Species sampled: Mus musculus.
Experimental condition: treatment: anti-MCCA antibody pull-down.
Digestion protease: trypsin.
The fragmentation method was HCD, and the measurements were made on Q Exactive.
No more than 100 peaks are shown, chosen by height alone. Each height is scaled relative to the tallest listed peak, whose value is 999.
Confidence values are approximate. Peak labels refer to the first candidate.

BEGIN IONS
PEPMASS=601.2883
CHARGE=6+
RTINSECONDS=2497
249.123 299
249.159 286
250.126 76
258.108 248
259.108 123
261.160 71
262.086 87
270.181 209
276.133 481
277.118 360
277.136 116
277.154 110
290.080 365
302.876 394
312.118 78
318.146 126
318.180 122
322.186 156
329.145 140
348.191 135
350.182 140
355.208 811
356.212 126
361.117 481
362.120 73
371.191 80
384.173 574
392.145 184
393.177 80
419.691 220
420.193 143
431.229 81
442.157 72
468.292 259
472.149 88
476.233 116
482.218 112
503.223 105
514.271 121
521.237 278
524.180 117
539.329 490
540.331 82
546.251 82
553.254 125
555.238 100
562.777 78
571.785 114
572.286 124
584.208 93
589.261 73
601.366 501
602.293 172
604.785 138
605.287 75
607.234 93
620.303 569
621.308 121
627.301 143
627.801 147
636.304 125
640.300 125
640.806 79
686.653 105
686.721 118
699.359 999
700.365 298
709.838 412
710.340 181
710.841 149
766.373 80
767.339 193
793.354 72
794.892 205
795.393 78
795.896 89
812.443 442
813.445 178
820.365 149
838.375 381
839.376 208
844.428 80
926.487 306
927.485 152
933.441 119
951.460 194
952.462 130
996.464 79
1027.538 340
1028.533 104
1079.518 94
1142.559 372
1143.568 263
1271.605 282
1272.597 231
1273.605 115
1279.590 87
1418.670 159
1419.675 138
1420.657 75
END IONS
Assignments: int. FE-CO (249.123); int. YL-CO (249.159); int. FE-CO iso1 (250.126); int. QE (258.108); b2-NH3+ (259.108); int. LF (261.160); int. C[+57.0215]E-CO (262.086); int. LVG (270.181); b2+ (276.133); int. FE (277.118); b2+ iso1 (277.136); int. YL (277.154); int. C[+57.0215]E (290.080); int. AVM[+15.9949] (318.146); int. GLF (318.180); int. AIH (322.186); int. QEA (329.145); int. AYL (348.191); y6++ (350.182); y3+ (355.208); y3+ iso1 (356.212); int. EAC[+57.0215] (361.117); int. EAC[+57.0215] iso1 (362.120); int. LQE (371.191); int. FED (392.145); int. VM[+15.9949]AL (431.229); y4+ (468.292); int. C[+57.0215]AIH (482.218); b5-H2O+ (503.223); y9++ (514.271); b5+ (521.237); int. C[+57.0215]EAY (524.180); y5+ (539.329); y5+ iso1 (540.331); y10-H2O++ (562.777); y10++ (571.785); y10++ iso1 (572.286); b6+ (620.303); b6+ iso1 (621.308); y11-H2O++ (627.301); y11-H2O++ iso1 (627.801); y11++ (636.304); y6+ (699.359); y6+ iso1 (700.365); y12++ (709.838); y12++ iso1 (710.340); y12++ iso2 (710.841); b7+ (767.339); y14++ (794.892); y14++ iso1 (795.393); y14++ iso2 (795.896); y7+ (812.443); y7+ iso1 (813.445); b8-H2O+ (820.365); b8+ (838.375); b8+ iso1 (839.376); y15++ (844.428); y8+ (926.487); y8+ iso1 (927.485); b9-H2O+ (933.441); b9+ (951.460); b9+ iso1 (952.462); y9+ (1027.538); y9+ iso1 (1028.533); b10+ (1079.518); y10+ (1142.559); y10+ iso1 (1143.568); y11+ (1271.605); b12+ (1279.590); y12+ (1418.670); y12+ iso1 (1419.675)
Proposed sequence: FQSSAVM[+15.9949]ALQEAC[+57.0215]EAYLVGLFEDTNLC[+57.0215]AIHAK - very strong, 99%
Mods: oxidation on M7, carbamidomethylation on C13 and carbamidomethylation on C27
Chemical formula: C157H244N40O51S3
Observed mass: 3601.686 Da
Order not shown by the fragments: F1-Q2, S3-A5, E11-A12, C13-L17, G19-L20, H30-K32